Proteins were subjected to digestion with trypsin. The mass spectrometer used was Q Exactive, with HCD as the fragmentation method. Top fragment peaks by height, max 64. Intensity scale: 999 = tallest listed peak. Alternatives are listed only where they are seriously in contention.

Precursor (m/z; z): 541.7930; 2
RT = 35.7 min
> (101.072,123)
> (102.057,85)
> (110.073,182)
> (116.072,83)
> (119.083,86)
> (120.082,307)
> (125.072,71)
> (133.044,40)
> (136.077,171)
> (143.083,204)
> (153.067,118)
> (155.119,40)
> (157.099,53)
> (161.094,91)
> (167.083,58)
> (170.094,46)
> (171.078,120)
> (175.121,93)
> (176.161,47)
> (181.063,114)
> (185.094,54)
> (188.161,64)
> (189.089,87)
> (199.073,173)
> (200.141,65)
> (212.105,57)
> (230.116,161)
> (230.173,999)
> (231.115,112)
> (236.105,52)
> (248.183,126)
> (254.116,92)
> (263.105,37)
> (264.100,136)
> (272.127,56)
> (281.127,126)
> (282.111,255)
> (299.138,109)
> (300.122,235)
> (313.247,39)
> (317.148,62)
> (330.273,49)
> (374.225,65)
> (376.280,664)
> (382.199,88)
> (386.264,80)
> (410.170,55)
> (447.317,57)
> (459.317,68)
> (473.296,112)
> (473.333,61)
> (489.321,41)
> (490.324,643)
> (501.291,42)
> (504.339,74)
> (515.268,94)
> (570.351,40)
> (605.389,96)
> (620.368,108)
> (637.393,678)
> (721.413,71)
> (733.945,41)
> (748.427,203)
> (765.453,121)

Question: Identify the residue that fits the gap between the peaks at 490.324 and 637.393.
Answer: With a residue mass of 147.068, phenylalanine (F) matches the gap of 147.069.

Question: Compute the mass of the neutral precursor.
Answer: 1081.571 Da, calculated as (m/z − 1.00728) × 2.

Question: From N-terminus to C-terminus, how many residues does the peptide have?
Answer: 7 amino acid residues.

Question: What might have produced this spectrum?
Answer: [Acetyl]-SSTQFNK[TMT6plex]
Probability correct: 0.98

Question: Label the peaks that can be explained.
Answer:
imm(Q) 101.072
a1+ 102.057
imm(F) 120.082
a2+ 189.089
b2-H2O+ 199.073
cleaved tag 230.173
b3-H2O+ 300.122
STQ internal 317.148
y1+ 376.280
y2-NH3+ 473.296
y2+ 490.324
y3-NH3+ 620.368
y3+ 637.393
y4-NH3+ 748.427
y4+ 765.453